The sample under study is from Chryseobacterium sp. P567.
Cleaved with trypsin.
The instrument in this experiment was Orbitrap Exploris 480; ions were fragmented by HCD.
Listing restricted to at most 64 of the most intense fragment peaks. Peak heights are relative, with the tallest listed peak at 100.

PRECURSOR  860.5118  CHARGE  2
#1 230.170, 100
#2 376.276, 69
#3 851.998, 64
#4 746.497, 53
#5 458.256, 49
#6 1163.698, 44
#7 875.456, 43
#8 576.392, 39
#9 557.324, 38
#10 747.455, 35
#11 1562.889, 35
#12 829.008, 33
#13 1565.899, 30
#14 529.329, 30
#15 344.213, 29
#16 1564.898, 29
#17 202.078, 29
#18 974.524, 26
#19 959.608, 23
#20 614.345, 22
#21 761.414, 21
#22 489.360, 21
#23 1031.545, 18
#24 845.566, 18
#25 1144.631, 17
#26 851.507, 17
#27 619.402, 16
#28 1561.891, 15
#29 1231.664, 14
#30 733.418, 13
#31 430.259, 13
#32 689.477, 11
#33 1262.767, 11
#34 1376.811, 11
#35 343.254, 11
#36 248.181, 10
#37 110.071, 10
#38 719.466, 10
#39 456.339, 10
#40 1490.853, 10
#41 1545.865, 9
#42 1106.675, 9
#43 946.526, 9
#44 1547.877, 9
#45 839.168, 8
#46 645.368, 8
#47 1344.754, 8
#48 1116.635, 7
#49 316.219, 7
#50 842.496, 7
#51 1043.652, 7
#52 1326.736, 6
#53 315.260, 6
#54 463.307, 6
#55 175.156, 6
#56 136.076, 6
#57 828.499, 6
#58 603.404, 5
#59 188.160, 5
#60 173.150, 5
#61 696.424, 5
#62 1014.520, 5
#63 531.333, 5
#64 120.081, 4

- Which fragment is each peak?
    376.276 y1 +K[TMT6plex]
  489.360 y2 +L
  576.392 y3 +S
  689.477 y4 +L
  746.497 y5 +G
  845.566 y6 +V
  959.608 y7 +N
  1106.675 y8 +F
  1163.698 y9 +G
  1262.767 y10 +V
  1376.811 y11 +N
  344.213 b1 +[TMT6plex]-N
  458.256 b2 +N
  557.324 b3 +V
  614.345 b4 +G
  761.414 b5 +F
  875.456 b6 +N
  974.524 b7 +V
  1031.545 b8 +G
  1144.631 b9 +L
  1231.664 b10 +S
  1344.754 b11 +L
  1014.520 b8-NH3
  1326.736 b11-H2O
  316.219 a1
  430.259 a2
  529.329 a3
  733.418 a5
  946.526 a7
  1116.635 a9
  851.507 precursor-H2O^2
  851.998 precursor-NH3^2
  120.081 imm F
  230.170 intact tag

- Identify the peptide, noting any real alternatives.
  {"[TMT6plex]-NNVGFNVGLSLK[TMT6plex]": "99%"}

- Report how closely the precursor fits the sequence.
  The m/z should be 860.5115 in theory, so the error is +0.3 ppm.

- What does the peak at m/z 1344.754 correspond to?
  Ion: b11. m/z: 1344.754. Corresponds to the first 11 residues (NNVGFNVGLSL), charge 1+.

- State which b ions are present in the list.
  b1, b2, b3, b4, b5, b6, b7, b8, b9, b10 and b11.